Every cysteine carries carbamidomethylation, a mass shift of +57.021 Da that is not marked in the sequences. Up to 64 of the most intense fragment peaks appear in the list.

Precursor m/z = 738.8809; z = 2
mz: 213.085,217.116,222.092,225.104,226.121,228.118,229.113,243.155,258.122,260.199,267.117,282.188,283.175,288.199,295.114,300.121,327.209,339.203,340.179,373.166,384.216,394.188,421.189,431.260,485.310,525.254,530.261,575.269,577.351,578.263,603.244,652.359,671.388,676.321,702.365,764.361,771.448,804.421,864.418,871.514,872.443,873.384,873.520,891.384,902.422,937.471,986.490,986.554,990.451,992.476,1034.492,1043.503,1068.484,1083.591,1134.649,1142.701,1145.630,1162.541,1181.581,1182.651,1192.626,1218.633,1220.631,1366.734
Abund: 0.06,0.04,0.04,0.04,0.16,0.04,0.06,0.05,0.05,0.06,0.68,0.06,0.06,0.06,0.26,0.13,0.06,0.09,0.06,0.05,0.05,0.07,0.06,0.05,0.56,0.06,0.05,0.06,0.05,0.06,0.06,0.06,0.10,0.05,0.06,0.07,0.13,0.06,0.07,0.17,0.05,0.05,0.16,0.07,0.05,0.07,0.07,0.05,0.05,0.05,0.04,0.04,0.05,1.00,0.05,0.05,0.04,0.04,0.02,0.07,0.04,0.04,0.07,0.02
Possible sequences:
#1 MYVPDSLWPQIK, secure
Calculated mass: 1475.7483 Da
Precursor error: -0.7 ppm
Cleavages seen: 7 of 11
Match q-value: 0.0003
Matched peaks: 226.12 = int(PQ), 260.20 = y2, 267.12 = a2, 295.11 = b2, 300.12 = int(PDS), 339.20 = int(PQI), 394.19 = b3, 485.31 = y4, 671.39 = y5, 871.51 = y7, 986.55 = y8, 992.48 = b8, 1083.59 = y9, 1182.65 = y10

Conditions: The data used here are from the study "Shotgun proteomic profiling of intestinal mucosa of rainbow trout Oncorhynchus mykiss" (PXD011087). The sample was sourced from Oncorhynchus mykiss. The proteins underwent trypsin digestion. MS used: TripleTOF 5600.